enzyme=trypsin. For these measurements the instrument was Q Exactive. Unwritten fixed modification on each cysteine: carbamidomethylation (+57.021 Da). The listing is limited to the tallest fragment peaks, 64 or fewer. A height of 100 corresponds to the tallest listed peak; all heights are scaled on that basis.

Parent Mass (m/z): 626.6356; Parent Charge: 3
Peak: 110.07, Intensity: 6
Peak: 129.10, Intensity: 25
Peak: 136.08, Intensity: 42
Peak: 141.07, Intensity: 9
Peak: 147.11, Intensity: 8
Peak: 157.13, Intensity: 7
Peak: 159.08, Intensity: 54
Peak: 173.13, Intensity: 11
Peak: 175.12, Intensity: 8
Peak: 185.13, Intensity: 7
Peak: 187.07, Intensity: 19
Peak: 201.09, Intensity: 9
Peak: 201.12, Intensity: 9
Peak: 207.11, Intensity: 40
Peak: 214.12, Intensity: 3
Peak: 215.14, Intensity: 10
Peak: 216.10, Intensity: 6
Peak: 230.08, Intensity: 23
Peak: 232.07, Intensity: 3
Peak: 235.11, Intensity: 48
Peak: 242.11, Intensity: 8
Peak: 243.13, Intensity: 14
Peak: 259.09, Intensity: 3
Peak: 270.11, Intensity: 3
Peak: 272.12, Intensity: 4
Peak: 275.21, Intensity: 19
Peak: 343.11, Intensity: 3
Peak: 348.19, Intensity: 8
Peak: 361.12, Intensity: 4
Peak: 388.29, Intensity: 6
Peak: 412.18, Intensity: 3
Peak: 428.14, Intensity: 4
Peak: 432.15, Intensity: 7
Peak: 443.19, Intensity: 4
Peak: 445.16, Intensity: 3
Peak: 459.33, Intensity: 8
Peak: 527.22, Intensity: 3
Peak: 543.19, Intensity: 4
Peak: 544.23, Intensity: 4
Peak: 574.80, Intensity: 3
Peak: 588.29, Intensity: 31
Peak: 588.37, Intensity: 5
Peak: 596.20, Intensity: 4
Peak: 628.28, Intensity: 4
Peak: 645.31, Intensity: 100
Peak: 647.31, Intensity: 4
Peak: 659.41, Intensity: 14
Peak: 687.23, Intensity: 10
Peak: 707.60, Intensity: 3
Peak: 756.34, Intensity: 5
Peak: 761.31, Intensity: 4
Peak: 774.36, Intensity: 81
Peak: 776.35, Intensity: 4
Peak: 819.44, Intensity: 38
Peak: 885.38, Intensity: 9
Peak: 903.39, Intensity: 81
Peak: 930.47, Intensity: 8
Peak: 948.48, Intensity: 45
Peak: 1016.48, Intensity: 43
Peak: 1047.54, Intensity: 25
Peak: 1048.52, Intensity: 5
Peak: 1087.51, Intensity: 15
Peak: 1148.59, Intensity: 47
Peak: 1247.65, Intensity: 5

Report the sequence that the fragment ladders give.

Precursor neutral mass is 1876.885 Da (m/z 626.6356, charge state 3+).

The y ions, taken from the C-terminus, build up from water plus a proton (19.018):
y1 147.11: +128.09 = K
y2 275.21: +128.10 = K
y3 388.29: +113.08 = L/I
y4 459.33: +71.04 = A
y5 588.37: +129.04 = E
y6 659.41: +71.04 = A
y7 819.44: +160.03 = C(+57.02)
y8 948.48: +129.04 = E
y9 1047.54: +99.06 = V
y10 1148.59: +101.05 = T
y11 1247.65: +99.06 = V
Subtract the last y ion from the whole peptide (MH+): 630.24 = a gap (residues unknown)

Sequence with mass gaps: <630.24>VTVECAEALKK. Leu and Ile weigh the same, so both are written L.

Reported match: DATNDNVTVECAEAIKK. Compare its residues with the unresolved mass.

630.24: DATNDN, 630.225 by calculation
The whole peptide comes to 1876.884 Da, against 1876.885 measured.

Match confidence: 99%
Assignments: 147.11: y1 +K; 275.21: y2 +K; 388.29: y3 +I; 459.33: y4 +A; 588.37: y5 +E; 659.41: y6 +A; 819.44: y7 +C; 948.48: y8 +E; 1047.54: y9 +V; 1148.59: y10 +T; 574.80: y10^2; 1247.65: y11 +V; 588.29: y16^3; 187.07: b2 +DA; 129.10: y1-H2O; 930.47: y8-H2O; 270.11: b3-H2O; 159.08: a2; 272.12: internal AEA; 343.11: internal ECA-H2O; 361.12: internal ECA; 432.15: internal CAEA; 445.16: internal TNDN